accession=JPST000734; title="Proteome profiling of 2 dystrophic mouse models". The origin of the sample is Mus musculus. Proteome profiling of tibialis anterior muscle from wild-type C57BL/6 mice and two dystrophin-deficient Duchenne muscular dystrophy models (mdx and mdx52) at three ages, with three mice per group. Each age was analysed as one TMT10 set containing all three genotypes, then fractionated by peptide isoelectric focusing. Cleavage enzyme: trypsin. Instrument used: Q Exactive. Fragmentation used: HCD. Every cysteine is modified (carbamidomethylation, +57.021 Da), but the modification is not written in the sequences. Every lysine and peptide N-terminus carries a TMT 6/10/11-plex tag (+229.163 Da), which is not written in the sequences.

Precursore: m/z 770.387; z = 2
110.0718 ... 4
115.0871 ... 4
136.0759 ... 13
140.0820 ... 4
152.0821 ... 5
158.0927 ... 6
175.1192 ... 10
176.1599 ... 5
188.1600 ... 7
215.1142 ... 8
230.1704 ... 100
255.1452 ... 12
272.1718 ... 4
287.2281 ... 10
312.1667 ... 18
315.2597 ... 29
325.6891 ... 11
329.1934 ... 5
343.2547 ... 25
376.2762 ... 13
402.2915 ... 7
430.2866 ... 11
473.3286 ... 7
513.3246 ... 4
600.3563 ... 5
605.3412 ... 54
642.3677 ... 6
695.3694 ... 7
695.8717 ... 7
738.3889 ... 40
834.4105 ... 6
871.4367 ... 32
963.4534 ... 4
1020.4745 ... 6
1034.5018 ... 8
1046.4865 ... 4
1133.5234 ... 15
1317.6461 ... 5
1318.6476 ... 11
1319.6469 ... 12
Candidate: ISM(+15.99)ENDYLGPR
ID confidence: 99%
Mods: oxidation on M3 | Molecular formula: C63[13C]4H107N16[15N]O22S | Theoretical neutral mass: 1538.7602 Da | Matched intensity: 76% | Protein's organism: Mus musculus | Neutral mass: 1538.759 Da | Order not fixed by the main ion series: N5-D6, Y7-L8
Annotation:
- 136.0759: immonium Y
- 158.0927: y1-NH3+
- 175.1192: y1+
- 230.1704: tag ion
- 255.1452: y2-NH3+
- 272.1718: y2+
- 312.1667: y3-NH3+
- 315.2597: a1+
- 329.1934: y3+
- 343.2547: b1+
- 402.2915: a2+
- 430.2866: b2+
- 513.3246: b3-CH4SO+
- 605.3412: y5+
- 642.3677: b4-CH4SO+
- 738.3889: parent-CH4SO++
- 834.4105: y7+
- 871.4367: b6-CH4SO+
- 963.4534: y8+
- 1034.5018: b7-CH4SO+
- 1046.4865: y9-CH4SO+
- 1133.5234: y10-CH4SO+